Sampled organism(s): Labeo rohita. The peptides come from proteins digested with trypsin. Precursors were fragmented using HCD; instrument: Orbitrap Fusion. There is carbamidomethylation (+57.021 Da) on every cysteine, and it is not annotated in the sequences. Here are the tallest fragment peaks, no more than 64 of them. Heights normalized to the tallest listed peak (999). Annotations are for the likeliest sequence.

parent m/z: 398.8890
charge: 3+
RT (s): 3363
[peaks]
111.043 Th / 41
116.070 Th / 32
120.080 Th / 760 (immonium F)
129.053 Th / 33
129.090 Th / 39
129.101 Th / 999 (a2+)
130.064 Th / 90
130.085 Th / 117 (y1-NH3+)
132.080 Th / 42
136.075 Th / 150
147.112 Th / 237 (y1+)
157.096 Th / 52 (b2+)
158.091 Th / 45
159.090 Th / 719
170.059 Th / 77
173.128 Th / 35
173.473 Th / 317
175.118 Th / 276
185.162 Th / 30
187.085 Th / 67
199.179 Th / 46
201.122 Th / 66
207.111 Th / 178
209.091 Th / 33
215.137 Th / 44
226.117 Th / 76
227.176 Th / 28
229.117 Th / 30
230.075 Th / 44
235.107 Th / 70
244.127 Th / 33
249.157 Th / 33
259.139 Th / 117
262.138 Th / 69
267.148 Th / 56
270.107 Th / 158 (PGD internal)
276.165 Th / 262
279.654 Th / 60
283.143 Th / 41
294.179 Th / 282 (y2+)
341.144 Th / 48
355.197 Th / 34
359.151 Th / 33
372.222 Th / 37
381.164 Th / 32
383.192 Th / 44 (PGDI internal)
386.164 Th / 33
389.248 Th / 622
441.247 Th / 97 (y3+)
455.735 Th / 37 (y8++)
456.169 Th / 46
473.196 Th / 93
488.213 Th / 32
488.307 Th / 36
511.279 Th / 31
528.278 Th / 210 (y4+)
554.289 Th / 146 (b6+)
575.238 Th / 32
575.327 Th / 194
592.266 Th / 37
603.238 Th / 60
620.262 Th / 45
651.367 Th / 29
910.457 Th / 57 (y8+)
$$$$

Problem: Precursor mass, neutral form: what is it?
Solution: The m/z less the proton mass (1.00728), all multiplied by 3, is 1193.645 Da.

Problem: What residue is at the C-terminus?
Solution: Lysine (K).

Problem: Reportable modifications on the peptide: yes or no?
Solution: The answer is no.

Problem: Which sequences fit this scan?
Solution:
1) GVKPGDISFFK	99%